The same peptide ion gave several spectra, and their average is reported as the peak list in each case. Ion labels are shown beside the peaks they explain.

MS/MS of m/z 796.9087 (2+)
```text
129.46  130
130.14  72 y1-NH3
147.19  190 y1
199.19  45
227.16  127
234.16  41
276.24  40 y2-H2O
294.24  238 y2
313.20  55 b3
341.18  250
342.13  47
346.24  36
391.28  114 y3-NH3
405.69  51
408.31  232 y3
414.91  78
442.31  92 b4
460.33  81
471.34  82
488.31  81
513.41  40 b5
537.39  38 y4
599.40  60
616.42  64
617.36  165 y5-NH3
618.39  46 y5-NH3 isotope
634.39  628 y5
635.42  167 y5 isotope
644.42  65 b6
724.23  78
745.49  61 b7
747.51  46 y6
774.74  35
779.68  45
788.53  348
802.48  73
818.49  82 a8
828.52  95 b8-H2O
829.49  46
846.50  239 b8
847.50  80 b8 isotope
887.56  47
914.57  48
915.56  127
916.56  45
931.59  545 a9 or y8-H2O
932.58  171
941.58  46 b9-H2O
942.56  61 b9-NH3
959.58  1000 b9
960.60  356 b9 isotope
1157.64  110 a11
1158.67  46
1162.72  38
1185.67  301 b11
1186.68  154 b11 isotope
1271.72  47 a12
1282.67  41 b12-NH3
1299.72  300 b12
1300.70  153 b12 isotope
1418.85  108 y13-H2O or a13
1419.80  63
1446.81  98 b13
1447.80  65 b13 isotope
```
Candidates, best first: {"RVGEAMTTLPENFK": "very strong, 99%"}
Calculated mass: 1591.8028 Da
Explained intensity: 72%
Bonds covered: 11 of 13
Residues whose order the peaks leave open: R1-G3

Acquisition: Origin (species): Zea mays. Fragmentation was carried out by HCD. Fragment m/z values are accurate only to about 0.5.